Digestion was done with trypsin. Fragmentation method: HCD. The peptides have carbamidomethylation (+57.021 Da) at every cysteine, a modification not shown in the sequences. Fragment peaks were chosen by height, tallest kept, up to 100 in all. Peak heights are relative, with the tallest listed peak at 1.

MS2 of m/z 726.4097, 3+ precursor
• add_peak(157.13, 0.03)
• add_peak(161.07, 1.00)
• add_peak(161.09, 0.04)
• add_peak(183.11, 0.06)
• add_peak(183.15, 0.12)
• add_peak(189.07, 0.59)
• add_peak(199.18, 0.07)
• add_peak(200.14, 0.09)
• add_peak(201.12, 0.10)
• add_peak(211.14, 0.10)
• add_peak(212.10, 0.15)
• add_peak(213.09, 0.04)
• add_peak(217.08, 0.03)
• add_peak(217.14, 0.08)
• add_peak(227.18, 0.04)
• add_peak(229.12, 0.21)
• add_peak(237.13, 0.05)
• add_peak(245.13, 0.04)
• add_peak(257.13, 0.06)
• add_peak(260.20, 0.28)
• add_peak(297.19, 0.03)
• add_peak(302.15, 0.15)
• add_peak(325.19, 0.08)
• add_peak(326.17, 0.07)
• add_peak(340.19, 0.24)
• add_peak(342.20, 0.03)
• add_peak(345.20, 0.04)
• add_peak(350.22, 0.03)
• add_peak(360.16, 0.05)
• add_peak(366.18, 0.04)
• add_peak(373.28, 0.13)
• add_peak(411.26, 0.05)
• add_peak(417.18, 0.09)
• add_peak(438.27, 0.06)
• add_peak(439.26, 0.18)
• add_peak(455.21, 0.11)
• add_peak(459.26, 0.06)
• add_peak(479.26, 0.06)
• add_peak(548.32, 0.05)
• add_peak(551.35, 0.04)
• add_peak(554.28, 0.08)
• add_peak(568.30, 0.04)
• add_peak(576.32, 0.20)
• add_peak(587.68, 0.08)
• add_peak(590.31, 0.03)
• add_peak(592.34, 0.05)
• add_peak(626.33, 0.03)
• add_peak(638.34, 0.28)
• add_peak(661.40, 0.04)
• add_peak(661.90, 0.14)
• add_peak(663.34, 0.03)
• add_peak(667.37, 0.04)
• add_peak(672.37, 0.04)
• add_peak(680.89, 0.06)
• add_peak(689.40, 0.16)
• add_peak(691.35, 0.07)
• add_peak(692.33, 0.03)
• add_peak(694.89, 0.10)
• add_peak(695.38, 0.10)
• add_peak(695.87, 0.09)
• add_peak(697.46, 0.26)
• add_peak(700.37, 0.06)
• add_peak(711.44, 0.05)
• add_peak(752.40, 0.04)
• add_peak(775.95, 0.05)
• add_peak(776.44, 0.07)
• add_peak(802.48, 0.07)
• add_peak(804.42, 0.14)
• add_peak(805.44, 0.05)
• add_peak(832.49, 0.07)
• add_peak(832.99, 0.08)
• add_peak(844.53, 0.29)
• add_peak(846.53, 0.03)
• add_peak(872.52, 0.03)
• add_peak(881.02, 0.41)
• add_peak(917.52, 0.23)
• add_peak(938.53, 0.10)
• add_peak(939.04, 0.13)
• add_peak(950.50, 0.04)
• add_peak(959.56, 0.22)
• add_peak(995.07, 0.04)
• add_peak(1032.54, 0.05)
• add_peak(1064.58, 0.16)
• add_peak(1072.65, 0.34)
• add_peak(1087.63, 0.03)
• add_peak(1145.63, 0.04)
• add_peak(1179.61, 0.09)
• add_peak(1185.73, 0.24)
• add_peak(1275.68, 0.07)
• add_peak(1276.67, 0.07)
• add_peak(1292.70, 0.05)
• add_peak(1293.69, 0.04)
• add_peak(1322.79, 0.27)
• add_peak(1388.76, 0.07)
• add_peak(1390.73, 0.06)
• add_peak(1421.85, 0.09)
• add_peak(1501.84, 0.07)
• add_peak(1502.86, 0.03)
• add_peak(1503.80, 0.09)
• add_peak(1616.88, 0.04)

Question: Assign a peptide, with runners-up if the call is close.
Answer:
1) GMLDPLEVHLLDFPNIIIK (confident, 99%)

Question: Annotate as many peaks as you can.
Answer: a2 (161.07) | int(PL-CO) (183.15) | b2 (189.07) | int(LL-CO) (199.18) | int(LD-CO) (201.12) | int(PL) (211.14) | int(PN) (212.10) | int(DP) (213.09) | int(ML-CO) (217.14) | int(LL) (227.18) | int(LD) (229.12) | int(VH) (237.13) | int(ML) (245.13) | y2 (260.20) | b3 (302.15) | int(PNI) (325.19) | int(LDP) (326.17) | int(PLE) (340.19) | int(VHL) (350.22) | int(MLD) (360.16) | int(EVH) (366.18) | y3 (373.28) | b4 (417.18) | int(PNII) (438.27) | int(LDPL) (439.26) | int(DPLE) (455.21) | int(LEVH) (479.26) | int(PNIII) (551.35) | int(PLEVH) (576.32) | y11++ (661.90) | int(PLEVHL) (689.40) | y6 (697.46) | y12++ (711.44) | y13++ (775.95) | y14++ (832.49) | y14++ isotope (832.99) | y7 (844.53) | y15++ (881.02) | y16++ (938.53) | b17-H2O++ (950.50) | y8 (959.56) | y17++ (995.07) | y9 (1072.65) | y10 (1185.73) | y11 (1322.79) | y12 (1421.85)